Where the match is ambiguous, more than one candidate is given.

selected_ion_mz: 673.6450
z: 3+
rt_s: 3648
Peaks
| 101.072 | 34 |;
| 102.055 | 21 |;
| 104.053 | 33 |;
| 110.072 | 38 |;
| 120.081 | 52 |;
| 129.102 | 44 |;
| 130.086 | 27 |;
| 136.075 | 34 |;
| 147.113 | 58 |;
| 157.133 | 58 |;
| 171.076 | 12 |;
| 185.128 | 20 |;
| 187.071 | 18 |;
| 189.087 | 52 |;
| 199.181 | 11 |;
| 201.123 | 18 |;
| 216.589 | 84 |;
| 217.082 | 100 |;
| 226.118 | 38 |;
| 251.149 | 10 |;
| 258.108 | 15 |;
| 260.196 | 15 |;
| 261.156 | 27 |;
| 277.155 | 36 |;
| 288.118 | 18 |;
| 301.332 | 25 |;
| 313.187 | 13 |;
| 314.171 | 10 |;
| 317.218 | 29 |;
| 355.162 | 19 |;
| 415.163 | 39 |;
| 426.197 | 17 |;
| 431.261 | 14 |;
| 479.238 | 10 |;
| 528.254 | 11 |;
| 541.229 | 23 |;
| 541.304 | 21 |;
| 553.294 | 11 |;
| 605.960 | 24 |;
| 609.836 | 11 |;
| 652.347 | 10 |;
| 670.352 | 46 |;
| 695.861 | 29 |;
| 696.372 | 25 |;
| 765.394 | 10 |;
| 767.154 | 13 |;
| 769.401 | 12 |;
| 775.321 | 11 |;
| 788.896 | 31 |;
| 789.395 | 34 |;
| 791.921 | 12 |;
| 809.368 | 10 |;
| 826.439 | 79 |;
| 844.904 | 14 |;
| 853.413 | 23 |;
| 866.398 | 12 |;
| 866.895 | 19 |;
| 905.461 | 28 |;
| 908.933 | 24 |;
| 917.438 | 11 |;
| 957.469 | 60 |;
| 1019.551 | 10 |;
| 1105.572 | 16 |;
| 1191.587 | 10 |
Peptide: SEAPQEADSFMGVESGHIK [99%]
Modified residues: none | Chemical formula: C85H131N23O32S | Precursor error: +4.0 ppm | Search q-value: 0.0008 | Protein: Microtubule-associated protein 2 (Map2, P20357) | Position in protein: 1088-1106 | Organism: Mus musculus | Stretches of unproven order: S1-E2, P4-D8, S9-F10, G12-V13, S15-H17
What each peak is: b2 at 217.082 | y8 at 826.439 | y9 at 957.469 | y1 at 147.113 | imm. F at 120.081 | a2 at 189.087 | y6 at 670.352 | y1-18 at 129.102 | imm. H at 110.072 | imm. Q at 101.072 | imm. M at 104.053 | y1-17 at 130.086 | imm. E at 102.055 | y5 at 541.304 | PQE internal at 355.162 | y16^2 iso1 at 866.895 | b3 at 288.118 | EAPQ internal at 426.197 | y2 at 260.196 | y16^2 at 866.398 | y11 at 1191.587 | y15-17^2 at 809.368 | y9^2 at 479.238 | y6-18 at 652.347

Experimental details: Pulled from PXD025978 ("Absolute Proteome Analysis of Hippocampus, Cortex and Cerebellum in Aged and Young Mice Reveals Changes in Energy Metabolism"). Species: Mus musculus. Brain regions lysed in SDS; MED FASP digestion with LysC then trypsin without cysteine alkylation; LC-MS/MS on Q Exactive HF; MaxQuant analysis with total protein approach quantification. Experimental condition: strain: C57BL/10J; extract: SDS lysate, MED FASP LysC and trypsin digest. Proteolytic enzyme: trypsin. Recorded with HCD fragmentation (instrument: Q Exactive HF).